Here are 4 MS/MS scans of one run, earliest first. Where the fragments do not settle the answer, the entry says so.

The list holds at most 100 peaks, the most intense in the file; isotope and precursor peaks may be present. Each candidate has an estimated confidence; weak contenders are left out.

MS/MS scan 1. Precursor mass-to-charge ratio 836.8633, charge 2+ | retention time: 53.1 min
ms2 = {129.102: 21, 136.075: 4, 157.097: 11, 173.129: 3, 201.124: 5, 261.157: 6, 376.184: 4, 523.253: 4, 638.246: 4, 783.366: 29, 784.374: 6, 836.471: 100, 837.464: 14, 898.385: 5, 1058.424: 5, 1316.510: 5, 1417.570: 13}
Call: GVVTEEC(+57.02)DPYFDNK, probability 99%
Mass error: +2.0 ppm; Organism: Solanum lycopersicum; Residues the ladder does not order: G1-V2, P9-Y10, N13-K14
Peak labels: a2 129.102 | imm. Y 136.075 | b2 157.097 | int. VT-CO 173.129 | int. VT 201.124 | y2 261.157 | y3 376.184 | y4 523.253 | y6 783.366 | y6 iso1 784.374 | y7 898.385 | y8 1058.424 | y10 1316.510 | y11 1417.570

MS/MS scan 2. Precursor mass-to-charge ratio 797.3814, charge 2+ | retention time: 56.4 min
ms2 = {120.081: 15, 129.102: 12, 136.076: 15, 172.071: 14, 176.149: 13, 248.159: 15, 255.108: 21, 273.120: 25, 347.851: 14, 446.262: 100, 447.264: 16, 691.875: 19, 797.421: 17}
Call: GNTM(+15.99)WNELSVPTTK, probability 90%
Mass error: -1.4 ppm; Organism: Solanum lycopersicum; Residues the ladder does not order: G1-N2, M4-V10, P11-T12, T13-K14
Peak labels: y1-H2O 129.102 | b2 172.071 | y2 248.159 | b3-H2O 255.108 | b3 273.120 | y4 446.262 | y4 iso1 447.264

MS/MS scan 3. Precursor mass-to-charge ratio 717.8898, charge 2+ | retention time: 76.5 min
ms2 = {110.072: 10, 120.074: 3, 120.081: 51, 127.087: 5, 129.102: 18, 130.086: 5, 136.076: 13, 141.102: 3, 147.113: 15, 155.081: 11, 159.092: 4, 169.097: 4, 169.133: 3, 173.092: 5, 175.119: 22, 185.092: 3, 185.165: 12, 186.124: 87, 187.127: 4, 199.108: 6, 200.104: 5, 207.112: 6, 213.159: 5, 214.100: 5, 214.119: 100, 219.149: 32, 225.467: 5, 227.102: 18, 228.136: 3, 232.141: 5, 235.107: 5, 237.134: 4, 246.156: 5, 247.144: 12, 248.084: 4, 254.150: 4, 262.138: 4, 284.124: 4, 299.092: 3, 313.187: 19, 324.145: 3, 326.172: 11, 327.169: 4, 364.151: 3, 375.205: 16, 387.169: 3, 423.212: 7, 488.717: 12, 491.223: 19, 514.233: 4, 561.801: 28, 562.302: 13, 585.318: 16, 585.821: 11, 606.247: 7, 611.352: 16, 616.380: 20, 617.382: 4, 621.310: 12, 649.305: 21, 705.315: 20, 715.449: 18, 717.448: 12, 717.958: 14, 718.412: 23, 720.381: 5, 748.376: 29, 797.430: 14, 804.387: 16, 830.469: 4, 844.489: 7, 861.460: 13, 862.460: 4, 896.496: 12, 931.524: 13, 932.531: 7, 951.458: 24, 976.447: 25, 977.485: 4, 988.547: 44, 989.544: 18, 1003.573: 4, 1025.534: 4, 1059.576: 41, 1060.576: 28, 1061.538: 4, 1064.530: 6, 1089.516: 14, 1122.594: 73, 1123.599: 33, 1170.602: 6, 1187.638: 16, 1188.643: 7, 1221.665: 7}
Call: NVVPEVWHVLDK, probability 99%
Mass error: -1.2 ppm; Residues the ladder does not order: N1-V2, H8-L10
Peak labels: imm. H 110.072 | y1-H2O 129.102 | y1-NH3 130.086 | y1 147.113 | imm. W 159.092 | a2 186.124 | a2 iso1 187.127 | b2 214.119 | y2 262.138 | b3 313.187 | int. VPE 326.172 | int. VWH 423.212 | y9 2+ 561.801 | y9 2+ iso1 562.302 | y5 611.352 | int. PEVWH 649.305 | int. PEVWHV 748.376 | y6 797.430 | y7 896.496 | y8 1025.534 | y9 1122.594 | y9 iso1 1123.599 | y10 1221.665

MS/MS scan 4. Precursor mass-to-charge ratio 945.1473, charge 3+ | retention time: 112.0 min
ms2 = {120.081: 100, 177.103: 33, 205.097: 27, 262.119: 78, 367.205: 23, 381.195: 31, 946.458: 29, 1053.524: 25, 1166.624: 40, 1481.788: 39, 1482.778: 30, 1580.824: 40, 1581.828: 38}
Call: GFGFITFADPTVVDTVIAENHIINDK, probability 60%; something unlisted, probability 40%
Peak labels: imm. F 120.081 | a2 177.103 | b2 205.097 | b3 262.119 | b10 1053.524 | y10 1166.624 | y13 1481.788 | y14 1580.824 | y14 iso1 1581.828

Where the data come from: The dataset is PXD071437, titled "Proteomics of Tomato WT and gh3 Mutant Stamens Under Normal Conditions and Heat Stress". The material is from Solanum lycopersicum. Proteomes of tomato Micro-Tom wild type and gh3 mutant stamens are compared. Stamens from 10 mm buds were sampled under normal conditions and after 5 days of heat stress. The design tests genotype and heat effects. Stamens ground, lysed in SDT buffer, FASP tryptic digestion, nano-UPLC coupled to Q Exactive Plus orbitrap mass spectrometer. Experimental condition: strain: Micro-Tom; material: stamens from 10 mm floral buds. Enzyme used for proteolysis: trypsin.